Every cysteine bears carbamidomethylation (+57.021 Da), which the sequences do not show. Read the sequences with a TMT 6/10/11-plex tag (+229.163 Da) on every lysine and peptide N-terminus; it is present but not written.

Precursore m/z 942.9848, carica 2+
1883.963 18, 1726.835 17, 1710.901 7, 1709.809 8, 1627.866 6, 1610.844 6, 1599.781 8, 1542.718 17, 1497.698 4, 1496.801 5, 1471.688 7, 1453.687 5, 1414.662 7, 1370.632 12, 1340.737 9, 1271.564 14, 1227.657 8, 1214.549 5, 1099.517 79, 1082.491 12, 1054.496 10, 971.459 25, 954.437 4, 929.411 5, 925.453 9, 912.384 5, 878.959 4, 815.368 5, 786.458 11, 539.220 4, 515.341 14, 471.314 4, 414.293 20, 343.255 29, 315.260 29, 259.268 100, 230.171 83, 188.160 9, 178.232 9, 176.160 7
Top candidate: unidentified

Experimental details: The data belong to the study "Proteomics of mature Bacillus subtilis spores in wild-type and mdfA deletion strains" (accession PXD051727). The sample material stems from Bacillus subtilis PY79. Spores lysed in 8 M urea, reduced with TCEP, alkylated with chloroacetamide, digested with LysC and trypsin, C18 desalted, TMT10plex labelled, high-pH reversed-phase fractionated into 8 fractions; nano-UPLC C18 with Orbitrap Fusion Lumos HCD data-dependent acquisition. Experimental condition: strain: PY79; material: mature spores; extract: high pH reversed-phase peptide fraction; fraction: 4. Proteolysis: trypsin.